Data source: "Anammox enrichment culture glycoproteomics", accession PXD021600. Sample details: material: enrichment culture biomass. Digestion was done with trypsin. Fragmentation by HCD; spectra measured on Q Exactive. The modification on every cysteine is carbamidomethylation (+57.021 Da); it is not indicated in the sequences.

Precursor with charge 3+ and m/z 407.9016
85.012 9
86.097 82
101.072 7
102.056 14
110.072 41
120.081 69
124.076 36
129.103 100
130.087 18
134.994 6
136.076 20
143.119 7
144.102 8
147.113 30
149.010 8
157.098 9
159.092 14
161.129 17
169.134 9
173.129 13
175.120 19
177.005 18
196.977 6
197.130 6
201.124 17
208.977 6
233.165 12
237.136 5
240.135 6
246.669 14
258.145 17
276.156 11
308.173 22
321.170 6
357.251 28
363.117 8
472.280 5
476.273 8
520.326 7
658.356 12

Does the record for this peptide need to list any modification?
No modifications to list.

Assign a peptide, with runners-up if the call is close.
GLHVLPESLEK
Assignment confidence: secure, 99%
Other contenders: nothing close

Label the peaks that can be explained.
86.097 imm. L/I
102.056 imm. E
110.072 imm. H
129.103 y1-H2O+
130.087 y1-NH3+
143.119 a2+
147.113 y1+
258.145 y2-H2O+
276.156 y2+
308.173 b3+
476.273 y4+
520.326 b5+

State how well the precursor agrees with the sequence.
The error is +5.3 ppm relative to the theoretical m/z of 407.8994.

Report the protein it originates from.
Spore protein YkvP/CgeB glycosyl transferase-like domain-containing protein (kustc0635, Q1PVY5, Kuenenia stuttgartiensis), residues 93 to 103.